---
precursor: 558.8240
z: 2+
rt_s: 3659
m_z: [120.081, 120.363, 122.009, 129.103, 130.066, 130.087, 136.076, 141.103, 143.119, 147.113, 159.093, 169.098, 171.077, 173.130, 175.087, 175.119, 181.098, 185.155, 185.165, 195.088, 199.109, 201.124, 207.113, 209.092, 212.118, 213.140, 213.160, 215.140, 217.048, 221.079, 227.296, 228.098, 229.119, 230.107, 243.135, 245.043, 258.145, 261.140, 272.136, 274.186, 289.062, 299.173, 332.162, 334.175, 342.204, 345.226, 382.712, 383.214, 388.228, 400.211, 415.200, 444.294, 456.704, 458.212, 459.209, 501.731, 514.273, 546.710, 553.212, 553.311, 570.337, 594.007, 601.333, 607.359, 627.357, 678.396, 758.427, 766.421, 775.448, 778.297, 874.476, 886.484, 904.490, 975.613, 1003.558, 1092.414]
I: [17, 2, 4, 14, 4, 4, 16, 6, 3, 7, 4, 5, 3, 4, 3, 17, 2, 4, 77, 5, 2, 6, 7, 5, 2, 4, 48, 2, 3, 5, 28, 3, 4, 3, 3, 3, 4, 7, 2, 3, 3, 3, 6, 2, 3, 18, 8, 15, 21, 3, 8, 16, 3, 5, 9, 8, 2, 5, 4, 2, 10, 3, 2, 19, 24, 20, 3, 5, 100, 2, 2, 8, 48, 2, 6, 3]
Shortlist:
1) LVEPAYVAVR (almost certain)
Modifications: none; Chemical formula: C52H85N13O14; Share of listed intensity explained: 61%; Bond coverage: 9 of 9; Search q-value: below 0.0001
Labelled peaks: imm. Y = 136.08; internal PA-CO = 141.10; internal PA = 169.10; y1 = 175.12; a2 = 185.17; internal VE-CO = 201.12; b2 = 213.16; internal VE = 229.12; y2 = 274.19; internal PAY = 332.16; internal AYV = 334.18; b3 = 342.20; y3 = 345.23; y7(2+) = 388.23; y4 = 444.29; internal PAYVAV = 601.33; y5 = 607.36; y6 = 678.40; y7-NH3 = 758.43; y7 = 775.45; y8-H2O = 886.48; y8 = 904.49; y9 = 1003.56

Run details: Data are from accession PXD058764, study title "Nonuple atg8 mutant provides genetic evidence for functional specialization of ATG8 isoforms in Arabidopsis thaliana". The sample was prepared from Arabidopsis thaliana. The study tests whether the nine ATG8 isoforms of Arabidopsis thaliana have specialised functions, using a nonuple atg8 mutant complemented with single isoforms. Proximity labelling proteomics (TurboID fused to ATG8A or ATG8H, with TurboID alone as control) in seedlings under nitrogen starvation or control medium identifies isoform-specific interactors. The sample: strain: Col-0; material: seedlings, 7-day-old; extract: streptavidin pull-down of biotinylated proteins, on-bead trypsin digest. Protease: trypsin. Instrument: Orbitrap Exploris 480, HCD.